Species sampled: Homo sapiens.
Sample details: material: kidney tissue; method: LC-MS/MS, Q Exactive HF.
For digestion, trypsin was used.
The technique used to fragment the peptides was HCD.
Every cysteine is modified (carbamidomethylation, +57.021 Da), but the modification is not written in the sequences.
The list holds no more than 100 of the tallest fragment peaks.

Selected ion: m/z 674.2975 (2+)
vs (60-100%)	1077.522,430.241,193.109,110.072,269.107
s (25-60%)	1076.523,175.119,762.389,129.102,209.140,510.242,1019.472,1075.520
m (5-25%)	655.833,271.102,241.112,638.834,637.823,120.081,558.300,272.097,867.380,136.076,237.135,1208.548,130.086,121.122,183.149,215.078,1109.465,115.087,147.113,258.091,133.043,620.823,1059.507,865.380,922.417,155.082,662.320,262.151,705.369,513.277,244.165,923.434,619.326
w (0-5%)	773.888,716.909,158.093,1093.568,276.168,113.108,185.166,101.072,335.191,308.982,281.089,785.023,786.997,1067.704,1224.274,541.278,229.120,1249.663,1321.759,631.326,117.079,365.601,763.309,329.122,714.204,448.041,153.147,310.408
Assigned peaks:
175.119: y1
262.151: y2
430.241: y4
558.300: y5
705.369: y6
762.389: y7
922.417: y8
1019.472: y9
510.242: y9^2
215.078: b3
272.097: b4
329.122: b5
158.093: y1-NH3
541.278: y5-NH3
101.072: Q immonium
120.081: F immonium
133.043: C(cam) immonium
Candidates:
#1 [Carbamyl]-GGGGGPCGFQPASR, 0.99
Mods: carbamylation on the N-terminus; Calculated mass: 1346.5786 Da; Precursor mass error: +1.4 ppm; Matched intensity: 28%; Bonds covered: 10 of 13; Observed mass: 1346.580 Da; Order not shown by the fragments: G1-G3, P11-A12